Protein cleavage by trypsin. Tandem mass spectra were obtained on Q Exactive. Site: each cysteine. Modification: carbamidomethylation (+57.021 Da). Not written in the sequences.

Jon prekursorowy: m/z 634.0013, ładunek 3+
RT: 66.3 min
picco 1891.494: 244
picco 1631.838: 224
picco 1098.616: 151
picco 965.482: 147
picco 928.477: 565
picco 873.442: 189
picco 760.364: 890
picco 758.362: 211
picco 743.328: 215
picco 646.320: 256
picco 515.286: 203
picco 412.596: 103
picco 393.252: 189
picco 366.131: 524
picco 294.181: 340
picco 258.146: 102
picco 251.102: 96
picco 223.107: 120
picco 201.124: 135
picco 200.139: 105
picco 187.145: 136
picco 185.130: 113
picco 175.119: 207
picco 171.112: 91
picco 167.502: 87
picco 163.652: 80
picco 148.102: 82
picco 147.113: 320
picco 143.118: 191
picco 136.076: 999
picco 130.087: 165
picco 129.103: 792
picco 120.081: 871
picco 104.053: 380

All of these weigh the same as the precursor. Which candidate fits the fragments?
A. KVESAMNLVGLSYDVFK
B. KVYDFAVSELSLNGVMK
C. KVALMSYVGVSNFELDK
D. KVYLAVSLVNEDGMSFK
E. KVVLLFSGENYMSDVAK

Pick A, KVESAMNLVGLSYDVFK.

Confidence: confident, 99%
Assignments:
  136.076 imm. Y
  760.364 b_7
  120.081 imm. F
  129.103 y_1-H2O
  928.477 y_8
  366.131 internal SYD
  104.053 imm. M
  294.181 y_2
  147.113 y_1
  646.320 b_6
  743.328 b_7-NH3
  758.362 y_6
  515.286 b_5
  143.118 internal GL-CO
  393.252 y_3
  873.442 b_8
  130.087 y_1-NH3
  201.124 internal LS
  223.107 internal SY-CO
  258.146 b_5++
  251.102 internal SY
  171.112 internal GL